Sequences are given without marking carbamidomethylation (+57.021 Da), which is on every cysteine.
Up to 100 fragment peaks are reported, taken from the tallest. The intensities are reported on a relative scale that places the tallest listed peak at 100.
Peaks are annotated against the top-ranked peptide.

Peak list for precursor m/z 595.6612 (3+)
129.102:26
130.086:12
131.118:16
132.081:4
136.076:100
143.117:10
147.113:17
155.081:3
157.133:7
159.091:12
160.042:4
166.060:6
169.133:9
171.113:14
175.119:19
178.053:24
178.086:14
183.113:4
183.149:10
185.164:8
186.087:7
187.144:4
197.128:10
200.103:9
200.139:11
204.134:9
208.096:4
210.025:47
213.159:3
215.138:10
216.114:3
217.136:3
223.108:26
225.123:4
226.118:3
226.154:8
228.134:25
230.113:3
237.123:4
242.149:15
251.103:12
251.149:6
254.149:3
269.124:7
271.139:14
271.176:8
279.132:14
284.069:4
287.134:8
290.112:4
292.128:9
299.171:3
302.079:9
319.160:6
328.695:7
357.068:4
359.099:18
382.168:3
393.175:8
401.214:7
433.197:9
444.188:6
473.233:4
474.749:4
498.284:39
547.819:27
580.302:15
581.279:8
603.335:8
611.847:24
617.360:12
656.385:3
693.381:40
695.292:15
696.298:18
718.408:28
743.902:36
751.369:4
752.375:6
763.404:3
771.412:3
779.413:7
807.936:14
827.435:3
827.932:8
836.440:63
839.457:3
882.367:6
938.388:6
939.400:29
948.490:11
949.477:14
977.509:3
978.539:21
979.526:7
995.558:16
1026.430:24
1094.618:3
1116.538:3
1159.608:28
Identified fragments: no assignments
Hits: no confident match

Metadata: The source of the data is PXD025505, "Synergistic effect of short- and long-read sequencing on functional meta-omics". Proteins co-extracted from frozen feces (Qiagen AllPrep, APP buffer precipitation); 1 µg run into one SDS gel band, in-gel reduction, alkylation and trypsin digestion; nanoLC-MS/MS with a 120 min gradient on a Q Exactive HF, data-dependent top-10. Sample conditions: organism: human gut metagenome; material: feces; clinical group: healthy; extract: protein fraction from sequential DNA/RNA/protein extraction, in-gel tryptic digest. Proteolysis was carried out with trypsin. Instrument used: Q Exactive HF.